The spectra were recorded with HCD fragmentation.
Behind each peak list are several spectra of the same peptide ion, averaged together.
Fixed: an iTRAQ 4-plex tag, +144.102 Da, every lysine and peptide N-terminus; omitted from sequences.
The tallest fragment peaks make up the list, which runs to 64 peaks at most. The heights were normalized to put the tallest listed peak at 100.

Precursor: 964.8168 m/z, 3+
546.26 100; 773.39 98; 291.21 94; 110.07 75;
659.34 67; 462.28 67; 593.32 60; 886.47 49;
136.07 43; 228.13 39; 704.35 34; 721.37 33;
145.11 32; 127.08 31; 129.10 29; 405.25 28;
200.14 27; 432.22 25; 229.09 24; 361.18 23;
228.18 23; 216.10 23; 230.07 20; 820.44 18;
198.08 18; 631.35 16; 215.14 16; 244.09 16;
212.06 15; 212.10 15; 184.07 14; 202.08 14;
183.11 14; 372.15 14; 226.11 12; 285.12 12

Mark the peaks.
ion	m/z
y1 +K	291.21
y2 +N	405.25
y3 +G	462.28
y4 +M	593.32
y5 +Q	721.37
y6 +V	820.44
b2 +SE	361.18
b3 +A	432.22
b4 +N	546.26
b5 +I	659.34
b6 +N	773.39
b7 +I	886.47
y5-NH3	704.35
a5	631.35
SN-H2O internal	184.07
NT-H2O internal	198.08
NI-CO internal	200.14
SN internal	202.08
TL internal	215.14
NT internal	216.10
NI internal	228.13
NN internal	229.09
ND internal	230.07
intact tag	145.11

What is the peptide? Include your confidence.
{"SEANINISSNTLNINDNNVQMGNK": 0.99}

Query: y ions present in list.
y1, y2, y3, y4, y5 and y6.

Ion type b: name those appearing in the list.
b2, b3, b4, b5, b6 and b7.

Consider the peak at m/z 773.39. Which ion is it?
The identity of the m/z 773.39 peak is b6: the first 6 residues (SEANIN), charge 1+.